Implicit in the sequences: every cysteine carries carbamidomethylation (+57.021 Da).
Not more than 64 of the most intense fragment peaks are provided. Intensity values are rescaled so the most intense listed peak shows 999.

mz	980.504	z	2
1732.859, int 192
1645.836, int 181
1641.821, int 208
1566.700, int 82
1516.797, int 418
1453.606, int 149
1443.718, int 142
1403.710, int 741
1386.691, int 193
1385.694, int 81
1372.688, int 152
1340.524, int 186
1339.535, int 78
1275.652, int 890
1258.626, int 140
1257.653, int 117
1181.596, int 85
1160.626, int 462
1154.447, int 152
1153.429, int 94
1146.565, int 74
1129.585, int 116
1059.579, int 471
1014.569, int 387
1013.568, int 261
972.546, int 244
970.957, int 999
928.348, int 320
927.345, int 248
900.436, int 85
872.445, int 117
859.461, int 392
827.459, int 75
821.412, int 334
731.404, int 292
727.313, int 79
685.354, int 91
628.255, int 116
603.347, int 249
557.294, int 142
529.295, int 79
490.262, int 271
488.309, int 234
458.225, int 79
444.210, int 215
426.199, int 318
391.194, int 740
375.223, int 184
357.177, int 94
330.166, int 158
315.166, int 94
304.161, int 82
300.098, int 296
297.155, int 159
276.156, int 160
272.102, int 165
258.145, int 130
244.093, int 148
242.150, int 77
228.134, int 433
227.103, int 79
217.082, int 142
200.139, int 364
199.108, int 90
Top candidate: NLSELQDTSLQQLVSQ(+0.98)R 0.99
PTMs: deamidation on Q16 | Share of listed intensity explained: 60% | Source protein: Deoxynucleotidyltransferase terminal-interacting protein 2 (DNTTIP2, Q5QJE6) | Stretches of unproven order: N1-L2, Q16-R17
Fragment annotation:
1732.859, int 192 (y15)
1645.836, int 181 (y14)
1641.821, int 208 (?)
1566.700, int 82 (?)
1516.797, int 418 (y13)
1453.606, int 149 (?)
1443.718, int 142 (?)
1403.710, int 741 (y12)
1386.691, int 193 (y12-NH3)
1385.694, int 81 (y12-H2O)
1372.688, int 152 (?)
1340.524, int 186 (?)
1339.535, int 78 (?)
1275.652, int 890 (y11)
1258.626, int 140 (y11-NH3)
1257.653, int 117 (y11-H2O)
1181.596, int 85 (?)
1160.626, int 462 (y10)
1154.447, int 152 (?)
1153.429, int 94 (?)
1146.565, int 74 (?)
1129.585, int 116 (?)
1059.579, int 471 (y9)
1014.569, int 387 (?)
1013.568, int 261 (?)
972.546, int 244 (y8)
970.957, int 999 (?)
928.348, int 320 (?)
927.345, int 248 (?)
900.436, int 85 (?)
872.445, int 117 (?)
859.461, int 392 (y7)
827.459, int 75 (?)
821.412, int 334 (?)
731.404, int 292 (y6)
727.313, int 79 (?)
685.354, int 91 (b6)
628.255, int 116 (?)
603.347, int 249 (y5)
557.294, int 142 (b5)
529.295, int 79 (a5)
490.262, int 271 (y4)
488.309, int 234 (?)
458.225, int 79 (int SELQ)
444.210, int 215 (b4)
426.199, int 318 (b4-H2O)
391.194, int 740 (y3)
375.223, int 184 (?)
357.177, int 94 (int LQD)
330.166, int 158 (int LSE)
315.166, int 94 (b3)
304.161, int 82 (y2)
300.098, int 296 (?)
297.155, int 159 (b3-H2O)
276.156, int 160 (?)
272.102, int 165 (?)
258.145, int 130 (?)
244.093, int 148 (int QD)
242.150, int 77 (int LQ)
228.134, int 433 (b2)
227.103, int 79 (?)
217.082, int 142 (int SE)
200.139, int 364 (a2)
199.108, int 90 (?)

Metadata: Derived from Homo sapiens. Recorded for this sample: run type: fraction series; material: cell lysate tryptic digest; method: 2D SCX-RP UHPLC-MS/MS, long gradients; fraction: SCX 10 mM salt step. Digestion was done with trypsin. The method of fragmentation was HCD.